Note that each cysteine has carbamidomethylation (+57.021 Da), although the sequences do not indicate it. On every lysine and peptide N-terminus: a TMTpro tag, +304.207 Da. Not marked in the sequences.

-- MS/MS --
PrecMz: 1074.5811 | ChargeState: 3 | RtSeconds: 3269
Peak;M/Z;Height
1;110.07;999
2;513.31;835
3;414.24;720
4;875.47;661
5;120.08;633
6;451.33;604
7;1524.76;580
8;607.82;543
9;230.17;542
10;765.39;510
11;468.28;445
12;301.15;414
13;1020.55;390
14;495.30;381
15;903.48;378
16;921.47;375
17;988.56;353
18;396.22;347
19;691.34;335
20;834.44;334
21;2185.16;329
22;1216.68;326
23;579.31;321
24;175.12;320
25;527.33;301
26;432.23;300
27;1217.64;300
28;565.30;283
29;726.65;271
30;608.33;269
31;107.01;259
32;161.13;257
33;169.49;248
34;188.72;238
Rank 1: TCQALAAHGFTELSTLEVLPQVYNVR
Match probability: 0.90
Modified residues: only the fixed ones; Elemental formula: C137[13C]7H230N36[15N]2O43S; Bond coverage: 8 of 25; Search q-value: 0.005; Source protein: tRNA (adenine(58)-N(1))-methyltransferase catalytic subunit TRMT61A (Trmt61a, Q80XC2); Residues: 216-241; Neutral mass: 3220.721 Da; Residues whose order the peaks leave open: T1-A4, L5-A7, F10-L16, E17-V18, P20-V25
Fragment annotation: [(110.07, "immonium H"), (120.08, "immonium F"), (175.12, "y1"), (579.31, "b8^2+"), (607.82, "b9^2+"), (765.39, "b4"), (875.47, "y7"), (988.56, "y8"), (1020.55, "b7"), (1216.68, "y10"), (2185.16, "y19-NH3")]

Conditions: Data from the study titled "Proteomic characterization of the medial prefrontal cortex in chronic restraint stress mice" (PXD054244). Species: Mus musculus. Recorded for this sample: material: medial prefrontal cortex. Digestion enzyme: trypsin. Instrument used: Orbitrap Fusion Lumos.